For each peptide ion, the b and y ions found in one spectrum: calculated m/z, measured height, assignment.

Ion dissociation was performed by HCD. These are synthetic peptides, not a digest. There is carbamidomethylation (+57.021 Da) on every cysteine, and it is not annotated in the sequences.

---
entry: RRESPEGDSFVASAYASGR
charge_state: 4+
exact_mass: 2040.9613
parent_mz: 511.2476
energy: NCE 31
MZ: [175.119, 232.140, 277.140, 319.172, 378.193, 390.210, 464.218, 507.734, 553.273, 581.268, 624.310, 630.802, 666.321, 709.837, 711.342, 745.355, 782.379, 826.887]
i: [60, 40, 70, 190, 30, 460, 230, 320, 620, 1000, 210, 590, 290, 170, 260, 190, 180, 20]
assignment: ["y1", "y2", "y5²⁺", "y3", "b6²⁺", "y4", "b8²⁺", "b9²⁺", "y5", "b10²⁺", "y6", "b11²⁺", "b12²⁺", "b13²⁺", "y7", "b14²⁺", "y8", "b15²⁺"]

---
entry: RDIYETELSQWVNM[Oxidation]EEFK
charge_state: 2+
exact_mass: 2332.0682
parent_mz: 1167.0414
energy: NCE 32
MZ: [147.113, 272.135, 294.181, 385.219, 423.224, 548.283, 552.266, 554.269, 618.299, 677.325, 699.302, 711.338, 760.873, 778.373, 813.345, 817.894, 891.412, 907.416, 912.413, 1020.500, 1098.492, 1107.532, 1226.551, 1235.590, 1313.583, 1421.670, 1426.667, 1520.738, 1634.781, 1781.816, 1910.859]
i: [350, 190, 780, 140, 280, 130, 270, 40, 50, 430, 180, 170, 40, 180, 480, 70, 160, 650, 220, 600, 210, 430, 70, 950, 120, 760, 80, 1000, 450, 40, 70]
assignment: ["y1", "b2", "y2", "b3", "y3", "b4", "y4", "b9²⁺", "b10²⁺", "b5", "y5", "b11²⁺", "b12²⁺", "b6", "y6", "b13²⁺", "b14²⁺", "b7", "y7", "b8", "y8", "b9", "y9", "b10", "y10", "b11", "y11", "b12", "b13", "b14", "b15"]

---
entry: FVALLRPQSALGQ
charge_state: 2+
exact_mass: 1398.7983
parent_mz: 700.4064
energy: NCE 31
MZ: [147.076, 204.098, 247.144, 317.182, 318.181, 431.265, 475.251, 506.801, 700.362, 700.450, 856.464, 925.562, 969.548, 1012.594, 1082.632, 1083.631, 1153.669, 1196.715, 1253.736]
i: [720, 1000, 790, 140, 550, 140, 60, 90, 590, 330, 510, 140, 440, 90, 280, 720, 890, 570, 370]
assignment: ["y1", "y2", "b2", "y3", "b3", "b4", "y5", "b9²⁺", "y7", "b6", "y8", "b8", "y9", "b9", "y10", "b10", "y11", "b11", "b12"]

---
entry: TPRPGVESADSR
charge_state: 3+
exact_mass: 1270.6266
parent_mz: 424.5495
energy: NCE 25
MZ: [175.119, 199.108, 224.611, 255.145, 262.151, 268.127, 304.679, 332.648, 355.209, 369.201, 377.178, 412.717, 448.215, 459.220, 505.749, 509.283, 535.247, 537.270, 585.797, 608.352, 664.290, 737.394, 824.426, 917.432]
i: [40, 20, 60, 30, 630, 140, 130, 10, 150, 350, 440, 120, 320, 40, 30, 430, 1000, 130, 660, 650, 320, 260, 50, 10]
assignment: ["y1", "b2", "y4²⁺", "b5²⁺", "y2", "y5²⁺", "b6²⁺", "y6²⁺", "b3", "b7²⁺", "y3", "b8²⁺", "y4", "y9²⁺", "b10²⁺", "b5", "y5", "y10²⁺", "y11²⁺", "b6", "y6", "b7", "b8", "y9"]